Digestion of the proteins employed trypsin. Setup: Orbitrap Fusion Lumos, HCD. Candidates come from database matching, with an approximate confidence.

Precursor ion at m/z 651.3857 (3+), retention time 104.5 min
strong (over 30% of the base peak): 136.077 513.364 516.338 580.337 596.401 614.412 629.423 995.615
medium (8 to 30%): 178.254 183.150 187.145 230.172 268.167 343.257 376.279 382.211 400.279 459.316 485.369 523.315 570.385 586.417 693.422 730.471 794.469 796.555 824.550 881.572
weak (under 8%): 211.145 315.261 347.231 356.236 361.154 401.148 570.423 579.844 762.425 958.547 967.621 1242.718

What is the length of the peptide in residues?
Its length is 14 residues.

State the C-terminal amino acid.
That is lysine (K).

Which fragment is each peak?
376.279 is y1 +K(tmt) | 523.315 is y2 +M(ox) | 580.337 is y3 +G | 693.422 is y4 +I | 794.469 is y5 +T | 343.257 is b1 +(tmt)-I | 400.279 is b2 +G | 513.364 is b3 +L | 614.412 is b4 +T | 824.550 is b6 +PL | 881.572 is b7 +G | 995.615 is b8 +N | 459.316 is y2-CH4SO | 516.338 is y3-CH4SO | 629.423 is y4-CH4SO | 730.471 is y5-CH4SO | 596.401 is b4-H2O | 315.261 is a1 | 485.369 is a3 | 586.417 is a4 | 796.555 is a6 | 967.621 is a8 | 183.150 is internal-PL-CO | 211.145 is internal-PL | 268.167 is internal-PLG | 382.211 is internal-PLGN | 136.077 is Y immonium | 230.172 is tag ion

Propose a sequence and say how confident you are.
1. (tmt)-IGLTPLGNYTIGM(ox)K(tmt) (prob. 0.99)